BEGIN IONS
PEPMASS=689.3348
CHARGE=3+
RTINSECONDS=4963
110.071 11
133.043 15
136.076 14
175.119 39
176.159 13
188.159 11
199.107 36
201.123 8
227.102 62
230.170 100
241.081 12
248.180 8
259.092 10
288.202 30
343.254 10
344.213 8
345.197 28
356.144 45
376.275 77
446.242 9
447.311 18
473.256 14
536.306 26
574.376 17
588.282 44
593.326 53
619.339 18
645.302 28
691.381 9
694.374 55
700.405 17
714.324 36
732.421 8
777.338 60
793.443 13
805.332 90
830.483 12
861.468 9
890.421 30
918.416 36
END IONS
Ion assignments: [(376.275, "y1 +K[+229.1629]"), (536.306, "y2 +C[+57.0215]"), (593.326, "y3 +G"), (694.374, "y4 +T"), (793.443, "y5 +V"), (345.197, "b1 +[+229.1629]-D"), (473.256, "b2 +Q"), (588.282, "b3 +D"), (645.302, "b4 +G"), (805.332, "b5 +C[+57.0215]"), (918.416, "b6 +L"), (777.338, "a5"), (890.421, "a6"), (199.107, "internal PE-CO"), (201.123, "internal VT"), (227.102, "internal PE"), (241.081, "internal EE-H2O"), (259.092, "internal EE"), (356.144, "internal PEE"), (133.043, "Imm-C(cam)"), (230.170, "intact tag")]
Shortlist:
1. [+229.1629]-DQDGC[+57.0215]LPEEVTGC[+57.0215]K[+229.1629], 99%
Mods: a TMT 6/10/11-plex tag on the N-terminus, carbamidomethylation on C5, carbamidomethylation on C13 and a TMT 6/10/11-plex tag on K14; Precursor mass error: -1.7 ppm; Bonds covered: 11 of 13; Protein: Acyl-CoA-binding domain-containing protein 6 (ACBD6, Q9BR61); Species: Homo sapiens; Observed mass: 2064.983 Da; Stretches of unproven order: P7-E9

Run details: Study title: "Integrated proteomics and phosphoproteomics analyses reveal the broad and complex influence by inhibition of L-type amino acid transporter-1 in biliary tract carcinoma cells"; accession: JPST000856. Origin (species): Homo sapiens. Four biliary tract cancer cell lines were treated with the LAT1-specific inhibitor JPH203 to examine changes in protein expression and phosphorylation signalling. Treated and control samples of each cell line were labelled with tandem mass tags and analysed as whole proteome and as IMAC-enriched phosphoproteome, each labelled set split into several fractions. Experimental condition: strain: KKU-213; material: biliary tract cancer cells; extract: whole proteome. Digestion protease: trypsin. The experiment used Q Exactive as its mass spectrometer.